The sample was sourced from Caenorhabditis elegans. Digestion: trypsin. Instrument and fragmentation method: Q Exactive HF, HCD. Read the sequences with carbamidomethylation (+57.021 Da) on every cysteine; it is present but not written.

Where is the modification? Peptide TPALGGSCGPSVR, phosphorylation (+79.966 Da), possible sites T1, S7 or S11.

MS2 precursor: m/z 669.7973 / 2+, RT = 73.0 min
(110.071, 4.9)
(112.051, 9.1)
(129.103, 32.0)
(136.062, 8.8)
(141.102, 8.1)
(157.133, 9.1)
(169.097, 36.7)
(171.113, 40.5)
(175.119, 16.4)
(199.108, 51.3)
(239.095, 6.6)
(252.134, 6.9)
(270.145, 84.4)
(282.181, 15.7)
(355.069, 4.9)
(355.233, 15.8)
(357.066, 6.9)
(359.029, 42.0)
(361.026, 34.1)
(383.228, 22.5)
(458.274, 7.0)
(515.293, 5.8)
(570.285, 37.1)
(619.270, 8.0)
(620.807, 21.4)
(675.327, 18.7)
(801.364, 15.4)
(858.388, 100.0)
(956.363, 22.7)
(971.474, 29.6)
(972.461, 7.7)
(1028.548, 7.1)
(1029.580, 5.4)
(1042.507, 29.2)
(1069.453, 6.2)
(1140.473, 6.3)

Putting the modification on S7 matches y_4 at 458.274, y_5 at 515.293 and y_6 at 675.327; putting it on S11 does not. The modification must be on S7, not on T1, to fit b_2 at 199.108, b_3 at 270.145 and y_9 at 956.363. Result: site S7, TPALGGS(+79.97)CGPSVR.

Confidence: 99%
Marked peaks: 175.119 [y_1] | 458.274 [y_4] | 515.293 [y_5] | 675.327 [y_6] | 956.363 [y_9] | 1069.453 [y_10] | 1140.473 [y_11] | 619.270 [y_12^2] | 199.108 [b_2] | 270.145 [b_3] | 383.228 [b_4] | 801.364 [y_8-98] | 858.388 [y_9-98] | 971.474 [y_10-98] | 1042.507 [y_11-98] | 570.285 [y_12-98^2] | 252.134 [b_3-18] | 171.113 [a_2] | 355.233 [a_4] | 620.807 [prec-98^2] | 141.102 [internal-PA-28] | 169.097 [internal-PA] | 282.181 [internal-PAL]